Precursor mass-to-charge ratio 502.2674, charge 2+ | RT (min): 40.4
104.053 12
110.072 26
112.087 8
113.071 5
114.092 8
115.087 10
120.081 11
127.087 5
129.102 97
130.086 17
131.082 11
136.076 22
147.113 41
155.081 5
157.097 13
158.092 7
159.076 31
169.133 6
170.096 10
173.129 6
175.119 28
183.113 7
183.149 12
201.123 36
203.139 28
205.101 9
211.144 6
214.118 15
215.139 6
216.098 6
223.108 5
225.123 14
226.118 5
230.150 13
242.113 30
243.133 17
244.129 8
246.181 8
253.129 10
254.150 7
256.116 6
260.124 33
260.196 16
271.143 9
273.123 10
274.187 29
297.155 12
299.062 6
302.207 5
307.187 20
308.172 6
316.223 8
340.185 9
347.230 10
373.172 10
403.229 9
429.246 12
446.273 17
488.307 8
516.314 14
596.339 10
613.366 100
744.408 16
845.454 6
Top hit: TGTMPLEVR
P(correct): 99%
PTMs: none
Chemical formula: C42H74N12O14S
Calculated monoisotopic mass: 1002.5168 Da
Bond coverage: 7 of 8
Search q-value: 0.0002
From protein: Fatty acid synthase (FASN, F7DDN1)
Precursor neutral mass: 1002.520 Da
Peaks accounted for: {"y1": 175.119, "y2": 274.187, "y3": 403.229, "y4": 516.314, "y5": 613.366, "y5++": 307.187, "y6": 744.408, "y7": 845.454, "b2": 159.076, "b3": 260.124, "y1-NH3": 158.092, "y5-NH3": 596.339, "b3-H2O": 242.113, "a2": 131.082, "internal-PLE": 340.185, "immonium M": 104.053, "immonium R-NH3": 112.087}

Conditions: Organism: Equus caballus. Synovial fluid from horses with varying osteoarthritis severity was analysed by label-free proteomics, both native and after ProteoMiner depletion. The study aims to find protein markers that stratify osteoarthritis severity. Recorded for this sample: material: synovial fluid; extract: ProteoMiner depleted. Digestion: trypsin. MS instrument: Q Exactive.